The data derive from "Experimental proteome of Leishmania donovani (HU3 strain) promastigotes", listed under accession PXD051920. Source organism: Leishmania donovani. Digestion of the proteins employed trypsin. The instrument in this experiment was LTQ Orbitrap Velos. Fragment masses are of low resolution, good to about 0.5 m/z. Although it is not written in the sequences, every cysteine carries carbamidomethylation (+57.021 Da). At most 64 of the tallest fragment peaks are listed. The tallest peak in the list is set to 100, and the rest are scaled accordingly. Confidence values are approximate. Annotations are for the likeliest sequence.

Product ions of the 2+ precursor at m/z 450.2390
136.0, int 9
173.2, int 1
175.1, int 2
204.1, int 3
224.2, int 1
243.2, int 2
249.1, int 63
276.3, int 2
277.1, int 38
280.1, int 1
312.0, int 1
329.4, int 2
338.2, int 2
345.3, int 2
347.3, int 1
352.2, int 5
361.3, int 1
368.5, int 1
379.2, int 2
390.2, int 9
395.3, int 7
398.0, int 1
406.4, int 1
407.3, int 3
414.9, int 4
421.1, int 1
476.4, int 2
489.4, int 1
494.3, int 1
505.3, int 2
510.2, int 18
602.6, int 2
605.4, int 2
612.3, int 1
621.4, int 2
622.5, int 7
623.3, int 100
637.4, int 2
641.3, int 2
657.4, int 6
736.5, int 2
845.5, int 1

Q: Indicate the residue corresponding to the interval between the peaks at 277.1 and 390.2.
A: The spacing of 113.1 matches leucine or isoleucine (L/I), whose residue mass is 113.1.

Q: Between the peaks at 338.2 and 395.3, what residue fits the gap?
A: Peak-to-peak difference 57.1; matches glycine (G), residue mass 57.0.

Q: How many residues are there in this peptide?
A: Residue count: 7.

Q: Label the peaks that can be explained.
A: y1 at 175.1, y2 at 338.2, y3 at 395.3, y4 at 510.2, y5 at 623.3, y6 at 736.5, b2 at 277.1, b3 at 390.2, b4 at 505.3, y5-H2O at 605.4, a2 at 249.1

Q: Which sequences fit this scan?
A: YIIDGYR, probability 99%